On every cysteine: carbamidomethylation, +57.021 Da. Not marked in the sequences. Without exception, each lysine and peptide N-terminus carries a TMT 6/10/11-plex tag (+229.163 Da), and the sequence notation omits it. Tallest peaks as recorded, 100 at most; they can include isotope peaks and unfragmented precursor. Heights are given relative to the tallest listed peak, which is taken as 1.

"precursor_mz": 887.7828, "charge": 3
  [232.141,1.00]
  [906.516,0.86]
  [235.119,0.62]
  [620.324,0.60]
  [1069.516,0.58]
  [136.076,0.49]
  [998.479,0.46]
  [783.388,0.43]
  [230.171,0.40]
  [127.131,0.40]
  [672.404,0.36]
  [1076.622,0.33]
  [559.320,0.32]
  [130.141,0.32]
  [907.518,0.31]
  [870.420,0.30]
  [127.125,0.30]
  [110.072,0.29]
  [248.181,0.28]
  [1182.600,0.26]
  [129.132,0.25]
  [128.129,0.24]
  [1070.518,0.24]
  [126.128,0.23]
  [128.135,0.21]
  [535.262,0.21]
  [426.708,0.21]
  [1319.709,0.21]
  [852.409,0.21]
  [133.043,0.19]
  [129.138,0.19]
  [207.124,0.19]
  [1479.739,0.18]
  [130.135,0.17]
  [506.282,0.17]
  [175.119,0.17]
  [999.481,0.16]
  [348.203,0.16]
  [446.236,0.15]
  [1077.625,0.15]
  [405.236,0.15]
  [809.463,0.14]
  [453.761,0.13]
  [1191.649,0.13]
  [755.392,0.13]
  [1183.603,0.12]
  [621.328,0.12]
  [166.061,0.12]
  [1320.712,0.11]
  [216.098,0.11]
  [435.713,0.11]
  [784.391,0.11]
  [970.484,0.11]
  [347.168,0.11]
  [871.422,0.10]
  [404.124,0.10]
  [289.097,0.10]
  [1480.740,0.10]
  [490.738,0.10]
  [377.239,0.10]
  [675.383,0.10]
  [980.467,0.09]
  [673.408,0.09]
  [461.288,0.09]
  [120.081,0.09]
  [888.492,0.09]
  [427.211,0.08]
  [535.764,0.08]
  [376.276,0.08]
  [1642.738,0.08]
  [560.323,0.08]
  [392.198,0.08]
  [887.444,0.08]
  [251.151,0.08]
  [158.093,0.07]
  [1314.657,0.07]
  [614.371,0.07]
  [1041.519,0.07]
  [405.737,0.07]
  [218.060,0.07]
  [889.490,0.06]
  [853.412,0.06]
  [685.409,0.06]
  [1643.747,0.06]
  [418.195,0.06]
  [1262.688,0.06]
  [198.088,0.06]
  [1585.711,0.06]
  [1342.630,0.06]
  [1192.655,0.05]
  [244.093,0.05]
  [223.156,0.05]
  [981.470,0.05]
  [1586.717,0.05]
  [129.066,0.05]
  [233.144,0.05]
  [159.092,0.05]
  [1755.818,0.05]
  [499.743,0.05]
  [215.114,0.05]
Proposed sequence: FENYSQALCGADGLPHLIVDGR (99%)
Monoisotopic mass: 2660.3220 Da
Precursor error: +1.7 ppm
Intensity explained: 89%
Cleavages seen: 21 of 21
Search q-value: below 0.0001
From protein: Photosystem I reaction center subunit III (psaF, P31083)
Protein positions: 53-74
Measured neutral mass: 2660.327 Da
Residues whose order the peaks leave open: none
Peak assignments:
- 175.119: y1
- 232.141: y2
- 347.168: y3
- 446.236: y4
- 559.320: y5
- 672.404: y6
- 809.463: y7
- 405.236: y7^2
- 906.516: y8
- 453.761: y8^2
- 1076.622: y10
- 1191.649: y11
- 1262.688: y12
- 1319.709: y13
- 1479.739: y14
- 377.239: b1
- 506.282: b2
- 620.324: b3
- 783.388: b4
- 870.420: b5
- 998.479: b6
- 1069.516: b7
- 1182.600: b8
- 1342.630: b9
- 1585.711: b12
- 1642.738: b13
- 1755.818: b14
- 158.093: y1-NH3
- 215.114: y2-NH3
- 852.409: b5-H2O
- 980.467: b6-H2O
- 755.392: a4
- 970.484: a6
- 1041.519: a7
- 129.066: int(GA)
- 198.088: int(SQ-H2O)
- 207.124: int(PH-CO)
- 216.098: int(SQ)
- 218.060: int(CG)
- 223.156: int(HL-CO)
- 235.119: int(PH)
- 244.093: int(EN)
- 251.151: int(HL)
- 289.097: int(CGA)
- 348.203: int(LPH)
- 404.124: int(CGAD)
- 461.288: int(LPHL)
- 675.383: int(PHLIVD)
- 110.072: Imm-H
- 120.081: Imm-F
- 133.043: Imm-C(cam)
- 136.076: Imm-Y
- 230.171: tag ion
- 126.128: reporter
- 127.125: reporter
- 127.131: reporter
- 128.129: reporter
- 128.135: reporter
- 129.132: reporter
- 129.138: reporter
- 130.135: reporter
- 130.141: reporter
- 233.144: y2 M+1
- 405.737: y7^2 M+1
- 560.323: y5 M+1
- 621.328: b3 M+1
- 673.408: y6 M+1
- 784.391: b4 M+1
- 853.412: b5-H2O M+1
- 871.422: b5 M+1
- 907.518: y8 M+1
- 981.470: b6-H2O M+1
- 999.481: b6 M+1
- 1070.518: b7 M+1
- 1077.625: y10 M+1
- 1183.603: b8 M+1
- 1192.655: y11 M+1
- 1320.712: y13 M+1
- 1480.740: y14 M+1
- 1586.717: b12 M+1
- 1643.747: b13 M+1

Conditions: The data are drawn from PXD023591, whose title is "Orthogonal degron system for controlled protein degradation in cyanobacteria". This one is from Synechococcus elongatus PCC 7942 = FACHB-805. Conditions of this sample: strain: PCC 7942; method: TMT labelling, nanoLC-MS/MS Q Exactive HF-X, HCD DDA; mixed conditions: uninduced, 2 h induced, 4 h induced degron system (3 replicates each). Protein digestion was performed with trypsin.